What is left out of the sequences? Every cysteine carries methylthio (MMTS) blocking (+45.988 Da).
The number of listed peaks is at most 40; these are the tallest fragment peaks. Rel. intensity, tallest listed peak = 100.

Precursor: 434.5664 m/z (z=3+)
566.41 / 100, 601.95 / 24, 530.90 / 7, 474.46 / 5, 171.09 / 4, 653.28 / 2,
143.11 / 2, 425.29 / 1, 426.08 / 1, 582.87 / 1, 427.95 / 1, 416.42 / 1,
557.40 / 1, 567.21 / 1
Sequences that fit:
#1 VAALSAYDVQHK - 90%
Calculated mass: 1300.6776 Da | Precursor error: -0.1 ppm | Bonds covered: 4 of 11 | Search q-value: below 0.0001 | Protein: Isopropylmalate dehydrogenase-like domain-containing protein (BEMITA_LOCUS13554, A0A9P0F7K2) | Location: 25-36 | Species: Bemisia tabaci | Order not shown by the fragments: S5-K12
Interpreted peaks: 171.09 -> b2; 474.46 -> y8++; 530.90 -> y9++; 566.41 -> y10++; 601.95 -> y11++

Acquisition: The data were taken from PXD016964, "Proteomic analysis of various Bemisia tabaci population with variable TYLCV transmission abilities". Sample species: Bemisia tabaci. Recorded for this sample: material: whole adult insects; medium: cotton seedlings. Proteins were digested with trypsin. The instrument used was LTQ Orbitrap Velos. Expect fragment mass errors of up to 0.5 m/z.